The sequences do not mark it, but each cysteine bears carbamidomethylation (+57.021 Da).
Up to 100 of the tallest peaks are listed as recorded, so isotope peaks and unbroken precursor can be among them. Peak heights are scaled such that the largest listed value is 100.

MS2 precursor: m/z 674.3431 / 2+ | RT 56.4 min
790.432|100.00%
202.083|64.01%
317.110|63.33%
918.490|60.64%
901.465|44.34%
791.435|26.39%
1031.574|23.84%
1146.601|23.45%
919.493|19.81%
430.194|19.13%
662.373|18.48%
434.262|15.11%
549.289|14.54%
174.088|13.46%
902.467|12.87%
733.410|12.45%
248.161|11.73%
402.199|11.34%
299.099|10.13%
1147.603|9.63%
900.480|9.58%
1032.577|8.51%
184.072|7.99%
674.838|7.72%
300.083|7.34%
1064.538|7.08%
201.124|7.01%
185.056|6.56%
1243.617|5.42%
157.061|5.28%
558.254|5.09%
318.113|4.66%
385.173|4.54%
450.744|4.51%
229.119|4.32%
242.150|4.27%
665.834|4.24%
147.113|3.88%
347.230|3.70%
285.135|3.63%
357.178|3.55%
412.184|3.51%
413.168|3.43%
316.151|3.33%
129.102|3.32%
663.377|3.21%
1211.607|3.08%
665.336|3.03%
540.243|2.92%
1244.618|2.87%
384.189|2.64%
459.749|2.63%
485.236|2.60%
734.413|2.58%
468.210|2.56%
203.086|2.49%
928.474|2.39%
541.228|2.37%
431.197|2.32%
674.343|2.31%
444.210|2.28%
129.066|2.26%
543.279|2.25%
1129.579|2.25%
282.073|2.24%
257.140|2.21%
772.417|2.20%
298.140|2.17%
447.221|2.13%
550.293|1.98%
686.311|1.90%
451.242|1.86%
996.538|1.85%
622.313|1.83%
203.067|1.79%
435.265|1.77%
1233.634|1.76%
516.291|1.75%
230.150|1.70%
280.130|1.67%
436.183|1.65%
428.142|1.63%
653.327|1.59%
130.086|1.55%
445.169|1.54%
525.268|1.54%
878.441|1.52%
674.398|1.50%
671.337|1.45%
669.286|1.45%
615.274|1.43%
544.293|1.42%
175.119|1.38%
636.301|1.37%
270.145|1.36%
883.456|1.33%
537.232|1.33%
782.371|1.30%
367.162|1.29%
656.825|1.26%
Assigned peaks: y1+ (147.113), y2+ (248.161), y3+ (347.230), y4+ (434.262), y5+ (549.289), y6+ (662.373), y7+ (733.410), y8+ (790.432), y9+ (918.490), y9++ (459.749), y10+ (1031.574), y10++ (516.291), y11+ (1146.601), y12+ (1233.634), b2+ (202.083), b3+ (317.110), b4+ (430.194), b5+ (558.254), b6+ (615.274), b7+ (686.311), y1-H2O+ (129.102), y1-NH3+ (130.086), y2-H2O+ (230.150), y8-H2O+ (772.417), y9-H2O+ (900.480), y9-NH3+ (901.465), y9-H2O++ (450.744), y11-NH3+ (1129.579), b2-H2O+ (184.072), b2-NH3+ (185.056), b3-H2O+ (299.099), b3-NH3+ (300.083), b4-H2O+ (412.184), b4-NH3+ (413.168), b5-H2O+ (540.243), b5-NH3+ (541.228), b7-NH3+ (669.286), b8-NH3+ (782.371), a2+ (174.088), a4+ (402.199), p-H2O++ (665.336), p-NH3++ (665.834), p++ (674.343), GA internal (129.066), VT internal (201.124), SD internal (203.067), DI internal (229.119), IQ internal (242.150), SDI-H2O internal (298.140), SDI internal (316.151), DIQ internal (357.178), SDIQ internal (444.210), b2+ iso1 (203.086), b3+ iso1 (318.113), b4+ iso1 (431.197), y4+ iso1 (435.265), y9-H2O++ iso1 (451.242), y5+ iso1 (550.293), y6+ iso1 (663.377), y7+ iso1 (734.413), y8+ iso1 (791.435), y9-NH3+ iso1 (902.467), y9+ iso1 (919.493), y10+ iso1 (1032.577), y11+ iso1 (1147.603)
Hits:
#1 NSDIQGALDSVTK (0.99)
Modified residues: none; Formula: C55H94N16O23; Mass error: +2.9 ppm; Share of listed intensity explained: 89%; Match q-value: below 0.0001; Observed mass: 1346.672 Da

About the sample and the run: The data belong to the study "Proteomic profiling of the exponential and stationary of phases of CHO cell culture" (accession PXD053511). Sample from Cricetulus griseus. Experimental condition: strain: CHO-K1GS (non-antibody producing); material: cell pellet; medium: CD FortiCHO with 4 mM L-glutamine; treatment: cycloheximide before harvest; dose: 100 µg/ml for 5 min; time: 96 h (exponential phase). Proteolysis: trypsin. Measured on Orbitrap Eclipse (HCD).